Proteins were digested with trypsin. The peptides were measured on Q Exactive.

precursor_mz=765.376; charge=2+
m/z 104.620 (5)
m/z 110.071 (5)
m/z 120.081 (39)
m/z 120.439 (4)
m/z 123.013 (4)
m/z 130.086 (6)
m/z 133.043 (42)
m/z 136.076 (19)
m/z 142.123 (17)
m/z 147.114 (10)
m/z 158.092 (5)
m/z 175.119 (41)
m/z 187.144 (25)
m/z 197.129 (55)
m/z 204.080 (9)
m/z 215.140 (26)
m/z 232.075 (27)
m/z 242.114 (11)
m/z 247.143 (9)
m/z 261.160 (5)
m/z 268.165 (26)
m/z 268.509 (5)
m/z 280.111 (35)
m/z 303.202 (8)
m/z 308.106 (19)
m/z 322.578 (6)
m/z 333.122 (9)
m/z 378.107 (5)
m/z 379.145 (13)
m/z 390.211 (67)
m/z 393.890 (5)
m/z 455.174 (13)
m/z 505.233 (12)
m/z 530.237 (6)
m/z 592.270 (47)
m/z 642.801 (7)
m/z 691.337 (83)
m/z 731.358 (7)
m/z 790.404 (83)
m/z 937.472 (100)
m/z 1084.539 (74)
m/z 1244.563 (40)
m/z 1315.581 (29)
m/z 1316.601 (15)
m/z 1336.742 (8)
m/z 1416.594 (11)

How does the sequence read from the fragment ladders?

Charge 2+ and m/z 765.376 put the neutral mass of the precursor at 1528.737 Da.

y ions, from the C-terminus, starting at water plus a proton (19.018):
y1 175.119: +156.101 = R
y3 390.211: +215.092 = a gap (could be N + T, or Q + S, in either order)
y4 505.233: +115.022 = D
y5 592.270: +87.037 = S
y6 691.337: +99.067 = V
y7 790.404: +99.067 = V
y8 937.472: +147.068 = F
y9 1084.539: +147.067 = F
y10 1244.563: +160.024 = C(+57.02)
Remainder from the last y ion to MH+: 285.18 = an open gap

These steps get as far as [gap 285.18]C(cam)FFVVSD[gap 215.092]R, leaving the gaps open.

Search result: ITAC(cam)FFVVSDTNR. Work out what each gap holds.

- ITA: calculated 285.169, observed 285.18
- TN: calculated 215.091, observed 215.092
Its calculated mass is 1528.734 Da, and the precursor gives 1528.737.

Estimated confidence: 0.99
Ion assignments:
ion	m/z
immonium F	120.081
immonium C(cam)	133.043
y1-NH3	158.092
y1	175.119
a2	187.144
b2-H2O	197.129
int AC(cam)-CO	204.080
b2	215.140
int AC(cam)	232.075
int FV	247.143
b3-H2O	268.165
int C(cam)F-CO	280.111
int C(cam)F	308.106
int TAC(cam)	333.122
int AC(cam)F	379.145
y3	390.211
int C(cam)FF	455.174
y4	505.233
y5	592.270
y6	691.337
y7	790.404
y8	937.472
y9	1084.539
y10	1244.563